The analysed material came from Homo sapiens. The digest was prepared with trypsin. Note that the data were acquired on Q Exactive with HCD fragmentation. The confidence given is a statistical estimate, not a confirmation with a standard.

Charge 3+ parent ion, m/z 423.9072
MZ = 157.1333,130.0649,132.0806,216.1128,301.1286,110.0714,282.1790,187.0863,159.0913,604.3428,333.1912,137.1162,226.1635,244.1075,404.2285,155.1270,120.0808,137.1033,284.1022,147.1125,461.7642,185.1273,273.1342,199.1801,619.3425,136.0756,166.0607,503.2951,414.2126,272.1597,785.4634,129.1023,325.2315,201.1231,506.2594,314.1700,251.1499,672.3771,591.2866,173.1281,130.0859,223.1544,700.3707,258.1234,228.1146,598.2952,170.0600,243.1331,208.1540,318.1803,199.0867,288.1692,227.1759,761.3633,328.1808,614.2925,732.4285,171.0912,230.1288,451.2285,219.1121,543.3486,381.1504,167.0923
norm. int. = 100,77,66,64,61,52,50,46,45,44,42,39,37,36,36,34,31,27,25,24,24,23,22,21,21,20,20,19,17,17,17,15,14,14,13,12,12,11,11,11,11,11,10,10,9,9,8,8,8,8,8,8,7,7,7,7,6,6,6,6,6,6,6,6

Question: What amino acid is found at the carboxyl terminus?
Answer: Lysine, i.e. K.

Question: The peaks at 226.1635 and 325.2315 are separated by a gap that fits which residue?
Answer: That is a gap of 99.0680, so it matches valine (V) (residue mass 99.0684).

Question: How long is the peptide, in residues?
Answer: It has 11 residues.

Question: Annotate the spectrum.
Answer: 155.1270 y1; 226.1635 y2; 325.2315 y3; 672.3771 y6; 785.4634 y7; 461.7642 y8^2+; 185.1273 b2; 243.1331 b4^2+; 137.1162 y1-H2O; 208.1540 y2-H2O; 328.1808 y6-NH3^2+; 157.1333 a2; 314.1700 int(LEA); 318.1803 int(AFV); 414.2126 int(IYH); 451.2285 int(HLEA); 110.0714 immonium H; 120.0808 immonium F; 136.0756 immonium Y

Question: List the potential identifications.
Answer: AIYHLEAFVAK[Label:13C(6)15N(2)]
Confidence in the match: 99%

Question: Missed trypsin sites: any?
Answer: Missed cleavages: none.